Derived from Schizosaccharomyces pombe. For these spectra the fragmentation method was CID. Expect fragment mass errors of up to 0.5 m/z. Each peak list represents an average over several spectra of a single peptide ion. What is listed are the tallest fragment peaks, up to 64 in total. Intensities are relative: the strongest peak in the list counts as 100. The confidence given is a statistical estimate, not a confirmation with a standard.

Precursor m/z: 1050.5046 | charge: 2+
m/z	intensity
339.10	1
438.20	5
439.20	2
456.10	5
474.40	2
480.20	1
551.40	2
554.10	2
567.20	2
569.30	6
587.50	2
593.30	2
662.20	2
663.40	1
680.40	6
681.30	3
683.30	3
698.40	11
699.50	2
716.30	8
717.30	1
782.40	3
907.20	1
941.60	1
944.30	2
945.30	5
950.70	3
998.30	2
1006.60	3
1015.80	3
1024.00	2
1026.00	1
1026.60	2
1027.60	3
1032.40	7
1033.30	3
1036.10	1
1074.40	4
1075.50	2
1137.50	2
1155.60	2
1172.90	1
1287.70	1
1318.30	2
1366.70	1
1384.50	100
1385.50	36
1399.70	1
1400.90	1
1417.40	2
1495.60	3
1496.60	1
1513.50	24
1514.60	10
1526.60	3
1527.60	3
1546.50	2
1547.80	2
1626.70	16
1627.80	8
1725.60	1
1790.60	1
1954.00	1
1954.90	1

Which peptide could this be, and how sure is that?
SLSSVLEPNVEYVEDEYK, probability 0.99

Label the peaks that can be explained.
683.30: y5, 782.40: y6, 945.30: y7, 1074.40: y8, 1384.50: y11, 1513.50: y12, 1626.70: y13, 950.70: y16++, 716.30: b7, 1026.60: b10, 1495.60: y12-H2O, 456.10: b5-H2O, 569.30: b6-H2O, 698.40: b7-H2O, 699.50: b7-H2O M+1, 717.30: b7 M+1, 1075.50: y8 M+1, 1385.50: y11 M+1, 1514.60: y12 M+1, 1627.80: y13 M+1

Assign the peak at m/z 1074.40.
mz=1074.40; ion=y8; description=the last 8 residues (EYVEDEYK), charge 1+

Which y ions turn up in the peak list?
y5, y6, y7, y8, y11, y12, y13 and y16.

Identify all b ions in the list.
b7 and b10.

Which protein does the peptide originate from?
Exosome complex exonuclease dis3 (dis3, P37202), residues 908 to 925.